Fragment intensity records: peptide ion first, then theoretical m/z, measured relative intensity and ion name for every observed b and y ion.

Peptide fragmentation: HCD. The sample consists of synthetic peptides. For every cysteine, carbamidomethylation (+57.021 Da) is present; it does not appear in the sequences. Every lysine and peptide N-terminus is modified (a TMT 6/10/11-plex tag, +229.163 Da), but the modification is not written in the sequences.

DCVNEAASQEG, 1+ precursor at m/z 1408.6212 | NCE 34
MZ:345.197 rel:32 id:b1
MZ:505.228 rel:48 id:b2
MZ:604.296 rel:37 id:b3
MZ:718.339 rel:52 id:b4
MZ:847.382 rel:100 id:b5
MZ:918.419 rel:89 id:b6
MZ:989.456 rel:54 id:b7
MZ:1076.488 rel:22 id:b8
MZ:1204.547 rel:13 id:b9
MZ:1333.589 rel:10 id:b10

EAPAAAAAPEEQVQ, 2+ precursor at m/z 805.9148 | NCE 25
MZ:147.076 rel:10 id:y1
MZ:246.145 rel:14 id:y2
MZ:374.203 rel:2 id:y3
MZ:430.250 rel:4 id:b2
MZ:669.377 rel:6 id:b5
MZ:729.341 rel:21 id:y6
MZ:740.414 rel:13 id:b6
MZ:800.378 rel:5 id:y7
MZ:811.451 rel:26 id:b7
MZ:882.488 rel:100 id:b8
MZ:1108.584 rel:5 id:b10
MZ:1237.626 rel:5 id:b11
MZ:1365.685 rel:6 id:b12
MZ:1464.753 rel:2 id:b13

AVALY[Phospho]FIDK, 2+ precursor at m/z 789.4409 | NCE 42
MZ:301.207 rel:100 id:b1
MZ:376.276 rel:77 id:y1
MZ:400.276 rel:64 id:b2
MZ:471.313 rel:59 id:b3
MZ:491.303 rel:19 id:y2
MZ:584.397 rel:25 id:b4
MZ:604.387 rel:9 id:y3
MZ:751.455 rel:8 id:y4
MZ:827.427 rel:9 id:b5
MZ:974.495 rel:3 id:b6
MZ:994.485 rel:3 id:y5
MZ:1107.569 rel:2 id:y6
MZ:1178.606 rel:1 id:y7
MZ:1202.606 rel:2 id:b8